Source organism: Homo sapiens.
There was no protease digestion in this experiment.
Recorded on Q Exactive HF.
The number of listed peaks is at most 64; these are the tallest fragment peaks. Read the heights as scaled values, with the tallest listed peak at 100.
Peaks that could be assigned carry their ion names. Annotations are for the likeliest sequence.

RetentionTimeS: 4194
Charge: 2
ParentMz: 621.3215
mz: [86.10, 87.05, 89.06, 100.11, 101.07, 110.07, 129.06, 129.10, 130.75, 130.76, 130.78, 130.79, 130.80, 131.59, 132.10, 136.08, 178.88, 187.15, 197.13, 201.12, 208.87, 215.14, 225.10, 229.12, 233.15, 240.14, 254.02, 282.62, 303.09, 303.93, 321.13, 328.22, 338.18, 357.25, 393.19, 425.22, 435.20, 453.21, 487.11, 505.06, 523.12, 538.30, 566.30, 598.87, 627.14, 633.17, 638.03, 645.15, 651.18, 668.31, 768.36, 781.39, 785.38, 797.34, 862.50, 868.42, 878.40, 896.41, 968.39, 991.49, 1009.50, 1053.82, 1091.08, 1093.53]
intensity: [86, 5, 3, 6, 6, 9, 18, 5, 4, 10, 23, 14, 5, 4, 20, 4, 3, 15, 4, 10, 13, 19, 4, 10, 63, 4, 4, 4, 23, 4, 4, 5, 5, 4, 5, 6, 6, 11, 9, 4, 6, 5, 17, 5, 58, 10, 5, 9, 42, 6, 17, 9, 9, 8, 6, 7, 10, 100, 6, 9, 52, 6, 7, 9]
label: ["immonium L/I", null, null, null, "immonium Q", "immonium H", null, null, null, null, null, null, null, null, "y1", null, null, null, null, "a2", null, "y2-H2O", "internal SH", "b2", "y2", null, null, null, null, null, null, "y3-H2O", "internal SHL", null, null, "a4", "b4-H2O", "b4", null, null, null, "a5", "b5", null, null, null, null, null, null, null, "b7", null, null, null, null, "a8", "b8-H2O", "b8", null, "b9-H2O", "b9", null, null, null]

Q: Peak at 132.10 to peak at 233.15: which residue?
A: The distance between the peaks is 101.05, which fits the residue mass of threonine (T), 101.05.

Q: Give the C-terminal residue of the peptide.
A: Residue: leucine or isoleucine (L/I).

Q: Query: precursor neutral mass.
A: 1240.628 Da, from (m/z − 1.00728) × 2.

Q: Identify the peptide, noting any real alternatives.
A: VESHLSDQLTL
Match confidence: 99%
Alternatives: none in contention

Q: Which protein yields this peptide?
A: ER membrane protein complex subunit 10 (EMC10, Q5UCC4), residues 138 to 148.

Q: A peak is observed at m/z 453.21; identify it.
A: m/z: 453.21 | Ion: b4 | Description: the first 4 residues (VESH), charge 1+